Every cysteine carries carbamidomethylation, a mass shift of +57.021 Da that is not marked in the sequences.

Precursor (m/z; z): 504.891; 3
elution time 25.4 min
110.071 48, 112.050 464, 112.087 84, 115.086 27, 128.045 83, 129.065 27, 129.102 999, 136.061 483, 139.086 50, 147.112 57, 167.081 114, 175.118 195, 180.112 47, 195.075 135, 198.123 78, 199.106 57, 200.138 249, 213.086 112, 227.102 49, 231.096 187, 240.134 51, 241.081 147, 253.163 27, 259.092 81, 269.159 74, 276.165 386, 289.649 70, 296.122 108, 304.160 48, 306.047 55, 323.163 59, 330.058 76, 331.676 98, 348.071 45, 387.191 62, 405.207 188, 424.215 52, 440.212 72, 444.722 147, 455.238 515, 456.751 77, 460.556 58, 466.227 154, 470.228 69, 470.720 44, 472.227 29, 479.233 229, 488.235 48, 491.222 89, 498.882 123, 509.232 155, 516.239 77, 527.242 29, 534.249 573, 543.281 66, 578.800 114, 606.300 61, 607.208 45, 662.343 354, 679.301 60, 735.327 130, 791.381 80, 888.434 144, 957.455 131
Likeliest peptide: EEAKS[Phospho]PEKEETR
Conf.: very strong, 99%
Alternatives: none
Elemental formula: C58H98N17O28P | Calculated mass: 1511.6505 Da | Matched intensity: 46% | Bonds covered: 8 of 11 | Protein's organism: Rattus norvegicus | Observed mass: 1511.651 Da
Explained peaks: 175.118 -> y1, 276.165 -> y2, 405.207 -> y3, 534.249 -> y4, 662.343 -> y5, 331.676 -> y5^2+, 791.381 -> y6, 888.434 -> y7, 444.722 -> y7^2+, 259.092 -> b2, 387.191 -> y3-18, 516.239 -> y4-18, 323.163 -> y5-17^2+, 957.455 -> y8-98, 479.233 -> y8-98^2+, 543.281 -> y9-98^2+, 578.800 -> y10-98^2+, 241.081 -> b2-18, 440.212 -> b4-18, 527.242 -> b5-98, 607.208 -> b5-18, 231.096 -> a2, 472.227 -> precursor-98^3+, 498.882 -> precursor-18^3+, 199.106 -> int(PE-28), 200.138 -> int(AK), 227.102 -> int(PE), 488.235 -> int(KEET), 112.087 -> imm. R-17

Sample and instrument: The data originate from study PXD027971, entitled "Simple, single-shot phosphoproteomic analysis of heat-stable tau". Species listed for the study: Macaca mulatta and Rattus norvegicus. For digestion, trypsin was used. Note that the instrument was Q Exactive.